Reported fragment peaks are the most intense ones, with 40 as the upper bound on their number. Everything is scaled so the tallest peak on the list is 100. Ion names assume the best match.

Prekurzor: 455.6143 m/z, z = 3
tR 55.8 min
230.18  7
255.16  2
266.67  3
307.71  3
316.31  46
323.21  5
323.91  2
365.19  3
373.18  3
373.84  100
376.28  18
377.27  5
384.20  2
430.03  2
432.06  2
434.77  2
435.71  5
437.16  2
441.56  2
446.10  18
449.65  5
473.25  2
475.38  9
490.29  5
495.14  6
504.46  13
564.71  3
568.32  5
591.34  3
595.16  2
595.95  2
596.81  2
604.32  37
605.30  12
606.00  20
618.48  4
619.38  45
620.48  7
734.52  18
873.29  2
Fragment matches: 376.28 -> y1 +K(+229.16), 475.38 -> y2 +V, 316.31 -> y3^2 +R, 373.84 -> y4^2 +D, 377.27 -> b1 +(+229.16)-F, 490.29 -> b2 +I, 619.38 -> b3 +E, 734.52 -> b4 +D, 446.10 -> b5^2 +R, 591.34 -> a3, 449.65 -> precursor-H2O^3, 620.48 -> b3 M+1
Match: (+229.16)-FIEDRVK(+229.16) 99%
Elemental formula: C57[13C]8H107N13[15N]2O16
Explained intensity: 65%
Cleavages seen: 6 of 6
Protein's organism: Mus musculus
Observed mass: 1363.821 Da

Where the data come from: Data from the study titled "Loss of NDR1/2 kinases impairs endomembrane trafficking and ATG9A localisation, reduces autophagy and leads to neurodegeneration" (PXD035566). Species of origin: Mus musculus. Sample conditions: strain: C57BL/6J background; material: hippocampus; time: postnatal day 20; extract: total proteome (phospho-enrichment flow-through), high-pH reversed-phase fraction; tmt mix: 5 control and 5 Ndr1/2 double knockout hippocampi; fraction: high-pH fraction 4. The peptides result from digestion with trypsin. Fragmentation: CID; instrument: Orbitrap Eclipse. Fragments were measured at unit resolution, so match them within 0.5 m/z.